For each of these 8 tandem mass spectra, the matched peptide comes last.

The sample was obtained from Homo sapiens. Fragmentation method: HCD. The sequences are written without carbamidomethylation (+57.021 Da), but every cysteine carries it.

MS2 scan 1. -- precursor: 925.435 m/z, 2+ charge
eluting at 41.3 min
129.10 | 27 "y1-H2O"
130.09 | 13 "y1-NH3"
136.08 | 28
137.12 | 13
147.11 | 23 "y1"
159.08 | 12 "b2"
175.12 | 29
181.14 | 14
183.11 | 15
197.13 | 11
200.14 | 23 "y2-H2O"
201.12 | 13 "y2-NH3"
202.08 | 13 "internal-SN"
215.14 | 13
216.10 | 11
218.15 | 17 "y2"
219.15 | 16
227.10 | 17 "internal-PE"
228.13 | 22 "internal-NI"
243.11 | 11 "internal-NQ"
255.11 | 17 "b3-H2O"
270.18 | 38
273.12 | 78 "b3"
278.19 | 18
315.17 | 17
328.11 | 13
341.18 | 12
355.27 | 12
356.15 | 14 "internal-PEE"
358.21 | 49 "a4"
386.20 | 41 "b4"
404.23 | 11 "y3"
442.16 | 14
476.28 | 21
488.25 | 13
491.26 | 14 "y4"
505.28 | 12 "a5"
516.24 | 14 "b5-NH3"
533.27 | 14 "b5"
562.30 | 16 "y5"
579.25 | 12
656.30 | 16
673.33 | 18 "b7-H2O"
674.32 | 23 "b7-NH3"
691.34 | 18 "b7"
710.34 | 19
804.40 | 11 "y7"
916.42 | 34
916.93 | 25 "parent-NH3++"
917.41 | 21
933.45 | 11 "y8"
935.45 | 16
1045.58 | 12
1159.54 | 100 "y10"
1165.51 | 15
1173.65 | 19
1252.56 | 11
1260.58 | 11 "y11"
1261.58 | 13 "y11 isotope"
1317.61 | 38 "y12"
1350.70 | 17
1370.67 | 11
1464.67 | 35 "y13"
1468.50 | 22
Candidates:
1. ASNIFGTPEENQASWAK | 99%
Precursor neutral mass: 1848.855 Da

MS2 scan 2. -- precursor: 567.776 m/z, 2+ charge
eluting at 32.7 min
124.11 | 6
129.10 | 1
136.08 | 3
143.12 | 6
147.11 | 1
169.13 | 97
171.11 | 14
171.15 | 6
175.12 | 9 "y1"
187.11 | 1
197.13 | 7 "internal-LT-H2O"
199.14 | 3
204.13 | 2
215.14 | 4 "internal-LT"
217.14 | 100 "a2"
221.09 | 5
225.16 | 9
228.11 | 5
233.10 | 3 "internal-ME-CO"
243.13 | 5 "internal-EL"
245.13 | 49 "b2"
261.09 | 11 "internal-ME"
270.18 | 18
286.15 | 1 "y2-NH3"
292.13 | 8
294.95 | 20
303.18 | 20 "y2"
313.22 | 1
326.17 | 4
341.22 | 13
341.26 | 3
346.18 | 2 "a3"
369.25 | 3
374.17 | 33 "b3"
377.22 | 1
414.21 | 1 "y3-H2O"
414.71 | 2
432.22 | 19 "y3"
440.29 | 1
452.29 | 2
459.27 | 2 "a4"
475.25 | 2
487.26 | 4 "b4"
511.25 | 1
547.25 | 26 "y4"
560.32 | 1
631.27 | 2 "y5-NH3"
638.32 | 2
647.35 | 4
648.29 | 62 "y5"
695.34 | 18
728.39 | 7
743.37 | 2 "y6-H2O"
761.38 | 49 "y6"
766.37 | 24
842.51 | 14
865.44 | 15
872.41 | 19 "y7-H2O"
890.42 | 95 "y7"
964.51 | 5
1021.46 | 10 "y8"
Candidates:
1. LMELTDEQR | 99%
Precursor neutral mass: 1133.537 Da

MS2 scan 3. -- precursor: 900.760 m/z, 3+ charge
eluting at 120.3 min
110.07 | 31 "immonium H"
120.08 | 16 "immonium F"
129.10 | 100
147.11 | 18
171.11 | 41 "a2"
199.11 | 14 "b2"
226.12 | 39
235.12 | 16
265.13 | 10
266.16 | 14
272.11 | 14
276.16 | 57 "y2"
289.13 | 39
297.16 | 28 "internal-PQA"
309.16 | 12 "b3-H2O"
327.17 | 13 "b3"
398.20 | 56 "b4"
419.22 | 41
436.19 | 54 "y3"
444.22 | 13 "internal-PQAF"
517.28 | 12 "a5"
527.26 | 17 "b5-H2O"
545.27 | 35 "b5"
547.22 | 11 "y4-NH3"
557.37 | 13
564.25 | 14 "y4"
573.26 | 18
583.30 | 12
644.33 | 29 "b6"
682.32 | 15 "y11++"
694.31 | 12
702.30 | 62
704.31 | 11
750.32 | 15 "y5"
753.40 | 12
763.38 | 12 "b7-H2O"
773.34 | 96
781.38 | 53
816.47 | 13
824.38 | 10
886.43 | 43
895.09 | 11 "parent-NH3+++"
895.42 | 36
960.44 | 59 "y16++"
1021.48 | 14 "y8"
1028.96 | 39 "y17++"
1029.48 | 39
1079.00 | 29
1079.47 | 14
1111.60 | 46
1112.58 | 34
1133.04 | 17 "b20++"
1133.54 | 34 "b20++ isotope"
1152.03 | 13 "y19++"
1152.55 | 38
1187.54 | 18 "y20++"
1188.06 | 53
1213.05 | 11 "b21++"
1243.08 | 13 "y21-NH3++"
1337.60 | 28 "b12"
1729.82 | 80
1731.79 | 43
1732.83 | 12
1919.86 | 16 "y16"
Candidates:
1. TPQAFVHPSEQDGERGTLWQCKE | 99%
Precursor neutral mass: 2699.258 Da

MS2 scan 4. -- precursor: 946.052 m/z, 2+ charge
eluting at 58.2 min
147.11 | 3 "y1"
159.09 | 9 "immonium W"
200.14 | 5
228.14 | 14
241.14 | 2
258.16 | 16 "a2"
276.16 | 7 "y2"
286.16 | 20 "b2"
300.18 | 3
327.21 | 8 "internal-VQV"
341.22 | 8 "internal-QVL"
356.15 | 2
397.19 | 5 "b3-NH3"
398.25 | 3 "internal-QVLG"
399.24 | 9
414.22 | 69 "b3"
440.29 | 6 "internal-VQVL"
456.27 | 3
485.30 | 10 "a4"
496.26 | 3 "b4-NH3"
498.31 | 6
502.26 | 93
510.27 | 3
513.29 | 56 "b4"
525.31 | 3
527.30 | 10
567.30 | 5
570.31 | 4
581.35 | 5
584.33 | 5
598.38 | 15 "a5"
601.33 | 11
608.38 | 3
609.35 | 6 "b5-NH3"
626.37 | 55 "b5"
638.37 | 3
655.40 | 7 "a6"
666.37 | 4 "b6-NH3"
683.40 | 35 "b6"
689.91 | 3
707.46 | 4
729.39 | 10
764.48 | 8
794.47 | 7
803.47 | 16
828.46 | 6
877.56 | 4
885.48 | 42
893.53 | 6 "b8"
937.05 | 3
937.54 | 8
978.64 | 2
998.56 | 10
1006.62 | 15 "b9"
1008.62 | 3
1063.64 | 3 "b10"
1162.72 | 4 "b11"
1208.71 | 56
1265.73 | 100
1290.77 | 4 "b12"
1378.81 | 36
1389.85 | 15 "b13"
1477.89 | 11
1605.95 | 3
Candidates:
1. WVQVLGPLIGVQVPKEK with an M+1 precursor | 85%
Precursor neutral mass: 1890.089 Da (M+1 peak)

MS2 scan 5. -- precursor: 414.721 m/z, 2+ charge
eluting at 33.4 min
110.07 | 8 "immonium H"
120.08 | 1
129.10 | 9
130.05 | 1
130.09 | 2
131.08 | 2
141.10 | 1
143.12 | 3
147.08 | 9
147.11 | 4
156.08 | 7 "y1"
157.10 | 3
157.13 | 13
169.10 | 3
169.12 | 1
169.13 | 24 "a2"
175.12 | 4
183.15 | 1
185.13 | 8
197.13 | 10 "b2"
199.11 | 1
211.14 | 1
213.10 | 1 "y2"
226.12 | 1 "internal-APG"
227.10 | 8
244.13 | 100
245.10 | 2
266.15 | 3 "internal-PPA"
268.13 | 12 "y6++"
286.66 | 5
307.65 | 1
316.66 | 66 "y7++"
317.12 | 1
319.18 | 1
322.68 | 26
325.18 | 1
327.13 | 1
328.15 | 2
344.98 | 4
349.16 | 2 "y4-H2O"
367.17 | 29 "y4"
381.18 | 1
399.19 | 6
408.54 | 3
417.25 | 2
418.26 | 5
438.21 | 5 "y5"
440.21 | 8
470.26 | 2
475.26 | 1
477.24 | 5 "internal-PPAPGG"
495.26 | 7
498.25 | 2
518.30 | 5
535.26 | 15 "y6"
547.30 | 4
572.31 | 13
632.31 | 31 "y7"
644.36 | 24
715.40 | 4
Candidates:
1. PVPPAPGGH | 99%
Precursor neutral mass: 827.427 Da

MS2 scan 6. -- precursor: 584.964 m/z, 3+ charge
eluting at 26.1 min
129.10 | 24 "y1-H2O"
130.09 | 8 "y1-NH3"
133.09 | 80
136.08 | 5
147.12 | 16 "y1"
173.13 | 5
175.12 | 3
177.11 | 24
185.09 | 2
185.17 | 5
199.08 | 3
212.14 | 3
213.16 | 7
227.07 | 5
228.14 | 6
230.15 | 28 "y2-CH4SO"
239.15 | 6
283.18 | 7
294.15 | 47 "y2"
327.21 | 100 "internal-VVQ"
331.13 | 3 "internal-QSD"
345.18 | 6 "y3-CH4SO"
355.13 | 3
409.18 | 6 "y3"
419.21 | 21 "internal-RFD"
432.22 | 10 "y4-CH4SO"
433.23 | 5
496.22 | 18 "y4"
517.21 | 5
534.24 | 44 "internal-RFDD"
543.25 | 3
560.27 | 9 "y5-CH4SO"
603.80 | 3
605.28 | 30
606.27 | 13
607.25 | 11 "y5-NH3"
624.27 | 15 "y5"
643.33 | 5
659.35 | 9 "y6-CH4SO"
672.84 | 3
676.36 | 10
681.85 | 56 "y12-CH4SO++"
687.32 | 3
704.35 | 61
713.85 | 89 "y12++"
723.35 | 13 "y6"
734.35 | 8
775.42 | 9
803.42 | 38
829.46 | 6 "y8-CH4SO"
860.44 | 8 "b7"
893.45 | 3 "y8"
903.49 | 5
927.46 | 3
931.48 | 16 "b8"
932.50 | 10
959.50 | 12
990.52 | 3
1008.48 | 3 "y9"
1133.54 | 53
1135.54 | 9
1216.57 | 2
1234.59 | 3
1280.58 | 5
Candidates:
1. IGRRFDDAVVQSDM[+15.9949]K | 90%
Precursor neutral mass: 1751.870 Da

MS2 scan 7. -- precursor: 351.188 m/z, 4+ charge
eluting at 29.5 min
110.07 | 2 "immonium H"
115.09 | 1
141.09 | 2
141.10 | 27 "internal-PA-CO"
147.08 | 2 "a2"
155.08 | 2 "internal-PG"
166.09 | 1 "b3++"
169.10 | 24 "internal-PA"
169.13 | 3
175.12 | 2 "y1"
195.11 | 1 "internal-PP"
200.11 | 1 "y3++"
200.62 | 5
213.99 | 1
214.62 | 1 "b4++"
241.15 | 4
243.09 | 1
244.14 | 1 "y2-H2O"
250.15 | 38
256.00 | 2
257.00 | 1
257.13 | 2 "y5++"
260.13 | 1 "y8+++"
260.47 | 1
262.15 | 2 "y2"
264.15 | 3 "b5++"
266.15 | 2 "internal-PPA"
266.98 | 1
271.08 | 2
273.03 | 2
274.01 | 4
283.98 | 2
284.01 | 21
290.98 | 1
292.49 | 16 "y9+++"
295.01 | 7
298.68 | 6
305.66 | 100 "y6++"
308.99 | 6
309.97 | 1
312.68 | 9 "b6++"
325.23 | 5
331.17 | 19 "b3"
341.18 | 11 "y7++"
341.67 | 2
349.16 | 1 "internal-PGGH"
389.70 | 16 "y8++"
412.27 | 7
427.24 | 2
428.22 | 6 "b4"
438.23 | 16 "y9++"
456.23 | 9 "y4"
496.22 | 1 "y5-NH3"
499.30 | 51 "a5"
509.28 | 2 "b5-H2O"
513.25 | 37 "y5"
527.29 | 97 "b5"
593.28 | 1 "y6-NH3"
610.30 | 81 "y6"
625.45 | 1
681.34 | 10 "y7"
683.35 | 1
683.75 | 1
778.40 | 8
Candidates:
1. SSRPVPPAPGGHSR | 99%
Precursor neutral mass: 1400.723 Da

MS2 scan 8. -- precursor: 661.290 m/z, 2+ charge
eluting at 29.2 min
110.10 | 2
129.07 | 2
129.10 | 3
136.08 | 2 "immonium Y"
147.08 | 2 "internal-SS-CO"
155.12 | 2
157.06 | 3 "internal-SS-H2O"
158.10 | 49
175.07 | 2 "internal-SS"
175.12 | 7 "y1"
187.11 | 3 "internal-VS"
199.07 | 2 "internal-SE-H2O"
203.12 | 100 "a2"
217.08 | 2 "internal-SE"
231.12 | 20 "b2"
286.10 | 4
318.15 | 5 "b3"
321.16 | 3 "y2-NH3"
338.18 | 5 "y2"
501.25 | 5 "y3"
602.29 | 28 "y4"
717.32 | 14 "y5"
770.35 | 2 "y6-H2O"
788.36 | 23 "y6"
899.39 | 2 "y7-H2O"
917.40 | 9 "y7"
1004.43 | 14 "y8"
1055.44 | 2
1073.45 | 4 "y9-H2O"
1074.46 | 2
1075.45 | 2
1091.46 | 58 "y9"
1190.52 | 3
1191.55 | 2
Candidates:
1. MVSSEADTYYR | 99%
Precursor neutral mass: 1320.565 Da